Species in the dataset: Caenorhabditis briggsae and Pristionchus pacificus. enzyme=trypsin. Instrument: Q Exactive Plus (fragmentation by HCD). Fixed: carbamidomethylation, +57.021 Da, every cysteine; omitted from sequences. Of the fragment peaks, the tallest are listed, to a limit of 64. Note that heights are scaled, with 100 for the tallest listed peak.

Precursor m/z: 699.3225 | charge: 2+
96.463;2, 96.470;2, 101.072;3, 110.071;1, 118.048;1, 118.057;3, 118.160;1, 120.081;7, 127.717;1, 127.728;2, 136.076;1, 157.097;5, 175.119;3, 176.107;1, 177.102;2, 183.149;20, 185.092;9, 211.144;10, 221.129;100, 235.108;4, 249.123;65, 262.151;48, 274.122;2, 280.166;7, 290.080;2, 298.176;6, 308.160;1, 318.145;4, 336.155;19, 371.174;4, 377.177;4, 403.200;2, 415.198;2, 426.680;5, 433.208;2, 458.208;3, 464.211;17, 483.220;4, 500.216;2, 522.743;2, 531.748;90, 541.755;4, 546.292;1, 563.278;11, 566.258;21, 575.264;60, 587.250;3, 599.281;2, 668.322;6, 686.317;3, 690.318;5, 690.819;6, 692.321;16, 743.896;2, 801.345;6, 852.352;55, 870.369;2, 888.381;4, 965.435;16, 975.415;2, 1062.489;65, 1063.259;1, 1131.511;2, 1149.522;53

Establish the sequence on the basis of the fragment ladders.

Precursor: m/z 699.3225; charge: 2+; neutral mass: 1396.630 Da.

y ions, from the C-terminus, starting at water plus a proton (19.018):
y1 175.119: +156.101 = R
y2 262.151: +87.032 = S
y3 377.177: +115.026 = D
y4 464.211: +87.034 = S
y5 563.278: +99.067 = V
y6 692.321: +129.043 = E
y7 852.352: +160.031 = C(+57.02)
y8 965.435: +113.083 = L/I
y9 1062.489: +97.054 = P
y10 1149.522: +87.033 = S
Gap from the last y ion to MH+: 248.12 = tentatively F + T, order unknown

b series, read from the N-terminus, beginning at a proton (1.007):
b2 249.123: +248.116 = tentatively F + T, order unknown
b3 336.155: +87.032 = S
b4 433.208: +97.053 = P
b5 546.292: +113.084 = L/I

Sequence with mass gaps: {248.116}SPLCEVSDSR. L stands for leucine or isoleucine, which have the same mass.

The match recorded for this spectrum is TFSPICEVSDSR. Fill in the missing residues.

TF accounts for the 248.116 gap (calc. 248.116).
The whole peptide comes to 1396.629 Da, against 1396.630 measured.

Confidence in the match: confident
What each peak is: 120.081 = Imm-F; 157.097 = int. SP-CO; 175.119 = y1; 183.149 = int. PI-CO; 185.092 = int. SP; 211.144 = int. PI; 221.129 = a2; 235.108 = int. FS; 249.123 = b2; 262.151 = y2; 274.122 = int. IC; 280.166 = int. SPI-H2O; 290.080 = int. CE; 298.176 = int. SPI; 308.160 = a3; 318.145 = b3-H2O; 336.155 = b3; 371.174 = int. PIC; 377.177 = y3; 415.198 = b4-H2O; 426.680 = y7++; 433.208 = b4; 458.208 = int. SPIC; 464.211 = y4; 483.220 = y8++; 500.216 = int. PICE; 522.743 = y9-H2O++; 531.748 = y9++; 546.292 = b5; 563.278 = y5; 566.258 = y10-H2O++; 575.264 = y10++; 686.317 = int. PICEVS; 690.318 = precursor-H2O++; 690.819 = precursor-H2O++ 13C; 692.321 = y6; 852.352 = y7; 965.435 = y8; 1062.489 = y9; 1131.511 = y10-H2O; 1149.522 = y10